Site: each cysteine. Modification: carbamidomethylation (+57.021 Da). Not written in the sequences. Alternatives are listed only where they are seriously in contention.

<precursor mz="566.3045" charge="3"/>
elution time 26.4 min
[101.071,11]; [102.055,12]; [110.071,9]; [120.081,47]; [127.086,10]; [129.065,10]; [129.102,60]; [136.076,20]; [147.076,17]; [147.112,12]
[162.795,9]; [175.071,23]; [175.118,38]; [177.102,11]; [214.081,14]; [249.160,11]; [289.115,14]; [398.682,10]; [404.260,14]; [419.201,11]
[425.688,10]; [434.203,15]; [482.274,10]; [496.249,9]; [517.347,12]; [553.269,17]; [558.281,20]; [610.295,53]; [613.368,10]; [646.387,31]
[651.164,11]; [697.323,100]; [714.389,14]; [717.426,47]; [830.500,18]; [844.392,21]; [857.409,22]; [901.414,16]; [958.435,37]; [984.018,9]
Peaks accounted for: 101.07: immonium Q | 102.06: immonium E | 110.07: immonium H | 175.07: a2 | 175.12: y1 | 398.68: b7²⁺ | 404.26: y3 | 425.69: b8-NH3²⁺ | 434.20: b8²⁺ | 517.35: y4 | 646.39: y5 | 717.43: y6 | 830.50: y7
Suggested sequence: DSKAHEQALAELTKR
Confidence in the match: secure, 99%
PTMs: none | Calculated monoisotopic mass: 1695.8904 Da | Precursor mass error: +0.7 ppm | Matched intensity: 30% | Precursor neutral mass: 1695.892 Da | Residues the ladder does not order: D1-Q7, T13-K14

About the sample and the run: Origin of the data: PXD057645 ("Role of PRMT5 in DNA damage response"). The biological material was derived from Homo sapiens. Experimental condition: treatment: untreated. Digestion protease: trypsin. The measurements used Orbitrap Exploris 240 as the mass spectrometer and HCD for fragmentation.